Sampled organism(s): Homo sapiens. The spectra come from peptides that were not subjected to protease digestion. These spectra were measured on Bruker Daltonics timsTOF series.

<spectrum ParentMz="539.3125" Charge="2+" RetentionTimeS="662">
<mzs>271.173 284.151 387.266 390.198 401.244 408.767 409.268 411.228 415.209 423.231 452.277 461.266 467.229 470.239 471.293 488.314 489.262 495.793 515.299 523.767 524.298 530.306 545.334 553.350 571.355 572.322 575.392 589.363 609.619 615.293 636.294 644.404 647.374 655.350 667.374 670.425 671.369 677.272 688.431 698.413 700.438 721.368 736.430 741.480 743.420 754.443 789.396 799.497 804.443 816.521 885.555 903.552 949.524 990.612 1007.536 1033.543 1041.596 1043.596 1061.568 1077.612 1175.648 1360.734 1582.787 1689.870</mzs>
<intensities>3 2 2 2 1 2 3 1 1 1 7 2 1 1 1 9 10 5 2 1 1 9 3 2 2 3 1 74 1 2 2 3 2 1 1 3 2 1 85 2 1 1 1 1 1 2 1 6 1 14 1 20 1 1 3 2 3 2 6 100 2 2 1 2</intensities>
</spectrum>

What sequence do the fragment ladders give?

The precursor, m/z 539.3125 with charge state 2+, has neutral mass 1076.610 Da.

In the y series, reading runs from the C-terminus and begins at water plus a proton (19.018):
y(n) 387.266: +368.248 = a stretch that the mass alone does not identify
y(n) 488.314: +101.048 = T
y(n) 589.363: +101.049 = T
y(n) 688.431: +99.068 = V
y(n) 816.521: +128.090 = K
y(n) 903.552: +87.031 = S
From the last y ion up to MH+: 174.07 = perhaps A + C, or S + S (order unknown)

With a proton (1.007) as the starting point, the b ladder from the N-terminus reads:
b(n) 390.198: +389.191 = a stretch that the mass alone does not identify
b(n) 489.262: +99.064 = V

From these steps alone: <174.07>SKVTT<368.248>.

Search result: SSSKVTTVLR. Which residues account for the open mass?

174.07 = SS (calculated 174.064)
368.248 = VLR (calculated 368.254)
Its calculated mass is 1076.619 Da, and the precursor gives 1076.610.

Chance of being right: 0.99
Assignments: y2-NH3+ = 271.173; y3+ = 387.266; b4+ = 390.198; y7++ = 408.767; y8++ = 452.277; a5+ = 461.266; y4-NH3+ = 471.293; y4+ = 488.314; b5+ = 489.262; y9++ = 495.793; p-H2O++ = 530.306; y5-H2O+ = 571.355; y5+ = 589.363; y6-H2O+ = 670.425; y6+ = 688.431; y7-NH3+ = 799.497; y7+ = 816.521; y8-H2O+ = 885.555; y8+ = 903.552; p+ = 1077.612